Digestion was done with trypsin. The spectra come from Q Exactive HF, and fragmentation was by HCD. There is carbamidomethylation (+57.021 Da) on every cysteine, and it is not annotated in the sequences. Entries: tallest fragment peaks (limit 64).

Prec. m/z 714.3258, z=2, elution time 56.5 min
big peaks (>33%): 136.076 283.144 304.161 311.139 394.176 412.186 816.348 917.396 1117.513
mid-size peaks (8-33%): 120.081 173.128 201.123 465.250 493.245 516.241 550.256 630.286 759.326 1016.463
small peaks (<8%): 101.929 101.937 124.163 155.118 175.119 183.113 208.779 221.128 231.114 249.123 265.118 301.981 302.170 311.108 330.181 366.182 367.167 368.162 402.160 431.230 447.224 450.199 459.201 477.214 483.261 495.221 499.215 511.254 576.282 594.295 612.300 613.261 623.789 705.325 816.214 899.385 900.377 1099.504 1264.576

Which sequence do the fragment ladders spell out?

The precursor, m/z 714.3258 with charge state 2+, has neutral mass 1426.637 Da.

The y-ion series, read from the C-terminus, with a start of 19.018 (water plus a proton):
y1 175.119: +156.101 = R
y2 304.161: +129.042 = E
y4 516.241: +212.080 = a mass that would fit D + P
y5 630.286: +114.045 = N
y6 759.326: +129.040 = E
y7 816.348: +57.022 = G
y8 917.396: +101.048 = T
y9 1016.463: +99.067 = V
y10 1117.513: +101.050 = T
y11 1264.576: +147.063 = F
Gap from the last y ion to MH+: 163.07 = Y

b fragments, read from the N-terminus, starting with one proton (1.007):
b2 311.139: +310.132 = a mass that would fit F + Y
b3 412.186: +101.047 = T
b4 511.254: +99.068 = V
b5 612.300: +101.046 = T

Partial sequence: YFTVTGEN[gap 212.080]ER.

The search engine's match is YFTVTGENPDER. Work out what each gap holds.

PD accounts for the 212.080 gap (calc. 212.080).
The whole peptide comes to 1426.636 Da, against 1426.637 measured.

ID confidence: secure, 99%
Interpreted peaks:
  175.119 y1
  304.161 y2
  516.241 y4
  630.286 y5
  759.326 y6
  816.348 y7
  917.396 y8
  459.201 y8++
  1016.463 y9
  1117.513 y10
  1264.576 y11
  311.139 b2
  412.186 b3
  511.254 b4
  612.300 b5
  402.160 y3-NH3
  499.215 y4-NH3
  613.261 y5-NH3
  899.385 y8-H2O
  900.377 y8-NH3
  450.199 y8-H2O++
  1099.504 y10-H2O
  550.256 y10-H2O++
  623.789 y11-H2O++
  394.176 b3-H2O
  493.245 b4-H2O
  594.295 b5-H2O
  283.144 a2
  483.261 a4
  705.325 p-H2O++
  173.128 int TV-CO
  183.113 int TV-H2O
  201.123 int TV
  221.128 int FT-CO
  231.114 int FT-H2O
  249.123 int FT
  302.170 int TVT
  120.081 Imm-F
  136.076 Imm-Y